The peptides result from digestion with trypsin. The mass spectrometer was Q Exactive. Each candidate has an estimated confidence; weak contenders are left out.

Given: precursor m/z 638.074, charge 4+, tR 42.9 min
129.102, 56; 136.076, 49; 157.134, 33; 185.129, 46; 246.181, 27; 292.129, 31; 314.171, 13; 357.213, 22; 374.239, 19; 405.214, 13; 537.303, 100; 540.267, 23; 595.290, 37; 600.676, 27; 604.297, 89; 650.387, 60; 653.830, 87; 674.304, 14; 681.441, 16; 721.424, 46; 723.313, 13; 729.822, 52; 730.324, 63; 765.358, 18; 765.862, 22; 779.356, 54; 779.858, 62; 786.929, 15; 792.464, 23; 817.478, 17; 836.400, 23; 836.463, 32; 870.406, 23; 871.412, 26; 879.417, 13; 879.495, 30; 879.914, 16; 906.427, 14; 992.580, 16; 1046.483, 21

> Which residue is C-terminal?
K (lysine).

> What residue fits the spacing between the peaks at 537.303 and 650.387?
Here the gap is 113.084, a match for leucine or isoleucine (L/I) with its residue mass of 113.084.

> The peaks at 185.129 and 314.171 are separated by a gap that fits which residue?
Delta = 129.042; match: glutamate (E) (residue mass 129.043).

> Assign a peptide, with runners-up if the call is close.
LAEYKYYDM[Oxidation]HQVISAALYQVK
Reliability: 99%

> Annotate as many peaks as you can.
y2 at 246.181; y3 at 374.239; y4 at 537.303; y5 at 650.387; y6 at 721.424; y7 at 792.464; y8 at 879.495; y9 at 992.580; b2 at 185.129; b3 at 314.171; b8 at 1046.483; b11++ at 729.822; b12++ at 779.356; b14++ at 879.417; y1-H2O at 129.102; y3-NH3 at 357.213; b14-H2O++ at 870.406; b15-NH3++ at 906.427; a2 at 157.134; YQ internal at 292.129; LYQ internal at 405.214; imm Y at 136.076; b11++ isotope at 730.324; b12++ isotope at 779.858; b14++ isotope at 879.914

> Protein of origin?
UDP-galactopyranose mutase (glf, P37747), residues 341 to 361.

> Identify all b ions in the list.
b2, b3, b8, b11, b12 and b14.